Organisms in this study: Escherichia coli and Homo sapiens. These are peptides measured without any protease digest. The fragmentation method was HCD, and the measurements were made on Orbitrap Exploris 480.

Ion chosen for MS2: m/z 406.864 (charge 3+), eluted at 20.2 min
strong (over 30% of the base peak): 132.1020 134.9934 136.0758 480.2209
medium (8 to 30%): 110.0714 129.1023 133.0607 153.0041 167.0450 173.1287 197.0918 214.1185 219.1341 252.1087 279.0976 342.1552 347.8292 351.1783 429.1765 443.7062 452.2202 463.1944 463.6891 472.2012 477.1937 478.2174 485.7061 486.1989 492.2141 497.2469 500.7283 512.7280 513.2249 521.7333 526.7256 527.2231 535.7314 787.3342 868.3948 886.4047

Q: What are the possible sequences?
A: VNHEKYDNSL
Match confidence: almost certain

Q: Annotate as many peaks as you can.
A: 110.0714 imm H | 132.1020 y1 | 136.0758 imm Y | 197.0918 b2-17 | 214.1185 b2 | 219.1341 y2 | 252.1087 int. NH | 279.0976 int. YD | 351.1783 b3 | 443.7062 b7(2+) | 463.1944 b4-17 | 480.2209 b4 | 492.2141 b8-17(2+) | 500.7283 b8(2+) | 535.7314 b9-17(2+) | 886.4047 b7

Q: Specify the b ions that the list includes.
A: b2, b3, b4, b7 and b8.

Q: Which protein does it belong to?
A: Glyceraldehyde-3-phosphate dehydrogenase (GAPDH, P04406, Homo sapiens), residues 135 to 144.

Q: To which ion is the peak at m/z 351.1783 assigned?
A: That's b3 at m/z 351.1783, in other words the first 3 residues (VNH), charge 1+.

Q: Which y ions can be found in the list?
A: y1 and y2.